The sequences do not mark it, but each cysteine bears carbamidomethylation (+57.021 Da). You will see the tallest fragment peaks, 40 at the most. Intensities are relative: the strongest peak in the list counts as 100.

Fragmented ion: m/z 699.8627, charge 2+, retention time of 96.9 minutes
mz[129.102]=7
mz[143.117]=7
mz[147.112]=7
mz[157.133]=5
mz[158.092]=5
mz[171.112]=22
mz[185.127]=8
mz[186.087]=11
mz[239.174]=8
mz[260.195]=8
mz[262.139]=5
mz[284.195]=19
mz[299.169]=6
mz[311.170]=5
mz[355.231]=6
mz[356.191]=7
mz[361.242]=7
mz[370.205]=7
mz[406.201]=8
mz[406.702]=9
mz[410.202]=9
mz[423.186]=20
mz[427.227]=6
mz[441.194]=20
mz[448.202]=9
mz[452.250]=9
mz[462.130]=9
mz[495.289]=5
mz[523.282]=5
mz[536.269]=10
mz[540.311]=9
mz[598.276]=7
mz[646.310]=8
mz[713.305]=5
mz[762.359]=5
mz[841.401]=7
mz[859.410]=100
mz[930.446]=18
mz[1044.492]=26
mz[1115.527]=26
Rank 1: VAIANAPGTGVADDK
Confidence in the match: 95%
Elemental formula: C59H99N17O22; Theoretical neutral mass: 1397.7151 Da; Measured neutral mass: 1397.711 Da
Assignments:
* 147.112 = y(1)
* 262.139 = y(2)
* 448.202 = y(4)
* 762.359 = y(8)
* 859.410 = y(9)
* 930.446 = y(10)
* 1044.492 = y(11)
* 1115.527 = y(12)
* 171.112 = b(2)
* 284.195 = b(3)
* 355.231 = b(4)
* 540.311 = b(6)
* 129.102 = y(1)-H2O
* 841.401 = y(9)-H2O
* 452.250 = b(5)-NH3
* 523.282 = b(6)-NH3
* 143.117 = a(2)
* 157.133 = AI-CO internal
* 158.092 = AN-CO internal
* 185.127 = AI internal
* 186.087 = AN internal
* 299.169 = IAN internal
* 370.205 = AIAN internal

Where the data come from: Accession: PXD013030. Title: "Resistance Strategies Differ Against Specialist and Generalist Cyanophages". Recorded for this sample: organism: Synechococcus; treatment: cyanophage infection. Digested with trypsin. Instrument used: Q Exactive. Fragmentation used: HCD.